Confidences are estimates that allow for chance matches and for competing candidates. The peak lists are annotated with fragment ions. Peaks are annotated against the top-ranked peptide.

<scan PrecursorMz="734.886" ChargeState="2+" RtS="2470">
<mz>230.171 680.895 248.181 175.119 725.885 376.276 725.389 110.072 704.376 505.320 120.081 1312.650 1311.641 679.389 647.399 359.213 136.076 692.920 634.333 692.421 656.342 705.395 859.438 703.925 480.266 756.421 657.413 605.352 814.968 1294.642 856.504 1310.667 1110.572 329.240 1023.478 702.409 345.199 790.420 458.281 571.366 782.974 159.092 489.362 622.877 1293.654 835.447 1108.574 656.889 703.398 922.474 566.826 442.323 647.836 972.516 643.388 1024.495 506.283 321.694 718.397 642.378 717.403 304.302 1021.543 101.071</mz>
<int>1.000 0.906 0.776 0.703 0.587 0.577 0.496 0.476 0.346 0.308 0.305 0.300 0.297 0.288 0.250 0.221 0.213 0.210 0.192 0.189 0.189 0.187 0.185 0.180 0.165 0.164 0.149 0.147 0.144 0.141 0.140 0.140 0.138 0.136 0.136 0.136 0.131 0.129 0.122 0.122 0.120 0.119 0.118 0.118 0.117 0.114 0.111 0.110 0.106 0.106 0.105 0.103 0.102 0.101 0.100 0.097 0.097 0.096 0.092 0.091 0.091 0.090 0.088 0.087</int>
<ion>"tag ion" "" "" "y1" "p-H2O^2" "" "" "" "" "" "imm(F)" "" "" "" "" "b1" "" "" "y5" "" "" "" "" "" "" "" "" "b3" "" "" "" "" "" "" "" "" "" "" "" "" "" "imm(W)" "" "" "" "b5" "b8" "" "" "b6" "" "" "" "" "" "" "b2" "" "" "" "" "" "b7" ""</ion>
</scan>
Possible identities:
- [+229.1629]-EFVTESVSWR [almost certain]
Molecular formula: C64[13C]4H102N15[15N]O20; Cleavages seen: 8 of 9; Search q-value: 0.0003; Order not fixed by the main ion series: T4-E5

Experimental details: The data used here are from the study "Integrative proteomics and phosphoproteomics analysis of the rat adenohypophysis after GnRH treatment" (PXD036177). The sample was sourced from Rattus norvegicus. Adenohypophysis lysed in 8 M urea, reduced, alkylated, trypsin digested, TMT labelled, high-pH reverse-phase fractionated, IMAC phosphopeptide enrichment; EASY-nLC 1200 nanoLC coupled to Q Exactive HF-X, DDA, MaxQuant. Conditions of this sample: material: adenohypophysis; multiplexed conditions: negative control and GnRH (gonadorelin) treated. Cleavage enzyme: trypsin. Fragmentation method: HCD.